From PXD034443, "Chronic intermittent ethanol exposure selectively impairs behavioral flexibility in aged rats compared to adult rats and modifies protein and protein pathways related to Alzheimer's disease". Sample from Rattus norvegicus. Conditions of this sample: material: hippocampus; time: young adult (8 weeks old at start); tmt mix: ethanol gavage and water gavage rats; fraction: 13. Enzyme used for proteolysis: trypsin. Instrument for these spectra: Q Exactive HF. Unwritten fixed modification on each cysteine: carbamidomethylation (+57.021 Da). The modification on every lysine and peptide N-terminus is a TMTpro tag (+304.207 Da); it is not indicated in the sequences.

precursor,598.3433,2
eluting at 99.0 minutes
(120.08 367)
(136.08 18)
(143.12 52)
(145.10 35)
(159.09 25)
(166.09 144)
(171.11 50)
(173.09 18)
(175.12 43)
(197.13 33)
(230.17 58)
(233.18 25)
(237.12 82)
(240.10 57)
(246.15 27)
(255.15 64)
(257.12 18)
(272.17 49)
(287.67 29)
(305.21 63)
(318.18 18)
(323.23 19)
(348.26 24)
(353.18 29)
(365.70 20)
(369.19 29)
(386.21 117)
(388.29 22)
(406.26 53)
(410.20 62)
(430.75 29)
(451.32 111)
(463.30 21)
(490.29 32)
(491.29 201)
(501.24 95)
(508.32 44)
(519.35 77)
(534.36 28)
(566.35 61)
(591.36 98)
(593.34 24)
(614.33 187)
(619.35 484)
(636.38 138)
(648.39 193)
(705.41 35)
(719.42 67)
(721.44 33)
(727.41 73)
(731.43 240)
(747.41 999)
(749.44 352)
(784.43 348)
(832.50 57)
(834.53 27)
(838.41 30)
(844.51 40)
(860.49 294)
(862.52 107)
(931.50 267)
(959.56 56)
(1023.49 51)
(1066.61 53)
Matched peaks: 120.08 [Imm-F]; 143.12 [int VA-CO]; 159.09 [Imm-W]; 166.09 [y1]; 171.11 [int VA]; 237.12 [y2]; 257.12 [int QQ]; 305.21 [cleaved tag]; 318.18 [y3-H2O]; 463.30 [a1]; 491.29 [b1]; 591.36 [a2]; 619.35 [b2]; 719.42 [a3]; 747.41 [b3]; 832.50 [a4]; 860.49 [b4]; 959.56 [b5]
Sequence: WQQIVAF
ID confidence: very strong
Could also be: nothing close
Modified residues: only the fixed ones | Calculated monoisotopic mass: 1194.6722 Da | Precursor mass error: -0.1 ppm | Matched intensity: 47% | Bonds covered: 6 of 6 | Protein match: Discs large MAGUK scaffold protein 1 (Dlg1, A0A8I6GMS2) | Protein positions: 53-59 | Observed mass: 1194.672 Da | Cleavage: one end was not made by the enzyme | Order not shown by the fragments: none